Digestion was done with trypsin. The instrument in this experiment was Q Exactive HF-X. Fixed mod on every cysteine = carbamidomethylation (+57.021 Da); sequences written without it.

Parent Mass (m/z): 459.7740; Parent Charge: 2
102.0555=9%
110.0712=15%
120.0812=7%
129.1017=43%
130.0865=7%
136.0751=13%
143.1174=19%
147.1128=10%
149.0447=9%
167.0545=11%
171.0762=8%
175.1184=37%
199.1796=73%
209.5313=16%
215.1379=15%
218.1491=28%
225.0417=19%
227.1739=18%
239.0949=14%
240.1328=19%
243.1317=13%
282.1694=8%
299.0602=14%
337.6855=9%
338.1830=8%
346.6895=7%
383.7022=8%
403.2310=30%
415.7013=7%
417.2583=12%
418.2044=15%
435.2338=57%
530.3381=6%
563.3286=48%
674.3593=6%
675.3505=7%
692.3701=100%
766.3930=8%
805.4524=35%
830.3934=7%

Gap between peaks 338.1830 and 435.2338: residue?
A gap of 97.0508 fits proline (P), residue mass 97.0528.

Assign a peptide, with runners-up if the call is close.
ILEKPYR
Probability: 99%

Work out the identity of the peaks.
692.37	y5
199.18	a2
435.23	y3
563.33	y4
175.12	y1
805.45	y6
403.23	y6++
227.17	b2
215.14	internal LE-CO
418.20	y3-NH3
136.08	Imm-Y
243.13	internal LE
337.69	y5-H2O++
102.06	Imm-E
282.17	y4++
338.18	y2
675.35	y5-NH3
346.69	y5++
674.36	y5-H2O

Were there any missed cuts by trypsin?
No.

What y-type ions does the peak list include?
y1, y2, y3, y4, y5 and y6.

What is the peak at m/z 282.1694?
The m/z 282.1694 peak is y4++, meaning the last 4 residues (KPYR), charge 2+.